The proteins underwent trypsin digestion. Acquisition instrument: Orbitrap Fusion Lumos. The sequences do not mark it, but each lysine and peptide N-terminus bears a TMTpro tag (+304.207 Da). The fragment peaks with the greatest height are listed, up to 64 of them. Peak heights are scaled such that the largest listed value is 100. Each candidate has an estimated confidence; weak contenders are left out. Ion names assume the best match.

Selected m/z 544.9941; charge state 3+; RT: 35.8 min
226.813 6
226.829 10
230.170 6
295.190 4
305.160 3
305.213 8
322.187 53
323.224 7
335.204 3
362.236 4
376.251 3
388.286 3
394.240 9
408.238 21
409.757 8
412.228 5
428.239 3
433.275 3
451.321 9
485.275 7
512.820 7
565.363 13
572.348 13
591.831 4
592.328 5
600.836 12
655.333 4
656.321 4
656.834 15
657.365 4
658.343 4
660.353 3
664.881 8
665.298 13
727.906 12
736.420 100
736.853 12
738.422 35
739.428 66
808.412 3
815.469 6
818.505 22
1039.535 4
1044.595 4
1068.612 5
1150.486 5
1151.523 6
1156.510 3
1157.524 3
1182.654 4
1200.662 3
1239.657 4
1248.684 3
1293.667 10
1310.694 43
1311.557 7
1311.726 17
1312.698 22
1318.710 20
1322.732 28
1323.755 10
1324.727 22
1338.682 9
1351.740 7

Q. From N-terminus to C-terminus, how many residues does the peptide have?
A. 10 residues long.

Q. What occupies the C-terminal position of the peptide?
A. The residue is lysine (K).

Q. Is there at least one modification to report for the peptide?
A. No, none to report.

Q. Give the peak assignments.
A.
y1 +K: 451.321
y2 +N: 565.363
y5 +PGV: 818.505
y5 2+: 409.757
y7 +PE: 1044.595
b1 +G: 362.236
b2 +A: 433.275
b3 2+ +R: 295.190
b5 +PE: 815.469
b5 2+: 408.238
b7 2+ +PG: 485.275
b8 +V: 1068.612
b9 +N: 1182.654
b9 2+: 591.831
b3-NH3: 572.348
b4-NH3 2+: 335.204
whole tag: 305.213
b9 2+ iso1: 592.328

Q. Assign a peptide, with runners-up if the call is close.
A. GARPEPGVNK, firm